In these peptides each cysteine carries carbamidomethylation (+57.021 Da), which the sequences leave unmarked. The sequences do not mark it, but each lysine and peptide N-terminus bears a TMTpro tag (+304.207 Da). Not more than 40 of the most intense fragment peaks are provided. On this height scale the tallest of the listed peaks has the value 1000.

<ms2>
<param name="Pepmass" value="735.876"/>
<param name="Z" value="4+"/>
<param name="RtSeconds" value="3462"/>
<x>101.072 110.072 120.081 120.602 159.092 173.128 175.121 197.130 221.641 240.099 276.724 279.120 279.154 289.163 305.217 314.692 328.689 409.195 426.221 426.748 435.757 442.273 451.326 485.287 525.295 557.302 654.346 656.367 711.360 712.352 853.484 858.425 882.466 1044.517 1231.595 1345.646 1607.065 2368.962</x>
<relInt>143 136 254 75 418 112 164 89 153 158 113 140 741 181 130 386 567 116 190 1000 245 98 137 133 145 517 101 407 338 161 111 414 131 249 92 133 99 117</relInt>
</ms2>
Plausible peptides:
- HDVITVLEQQENWWFGEVHGGR - almost certain
Modified residues: only the fixed ones | Molecular formula: C127[13C]7H195N35[15N]2O38 | Share of listed intensity explained: 76% | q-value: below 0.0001 | Order not fixed by the main ion series: I4-T5, L7-W13, G16-E17
Peak assignments:
- 101.072: immonium Q
- 110.072: immonium H
- 120.081: immonium F
- 159.092: immonium W
- 175.121: y1
- 221.641: b1++
- 279.154: b2++
- 289.163: y3
- 305.217: tag ion
- 328.689: b3++
- 409.195: y4-NH3
- 426.221: y4
- 426.748: b5-H2O++
- 435.757: b5++
- 442.273: b1
- 485.287: b6++
- 525.295: y5
- 557.302: b2
- 656.367: b3
- 711.360: y7
- 858.425: y8
- 1044.517: y9

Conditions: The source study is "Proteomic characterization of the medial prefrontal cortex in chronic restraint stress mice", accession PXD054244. Source organism: Mus musculus. Recorded for this sample: material: medial prefrontal cortex. Protease for the digest: trypsin. The peptides were measured on Orbitrap Fusion Lumos.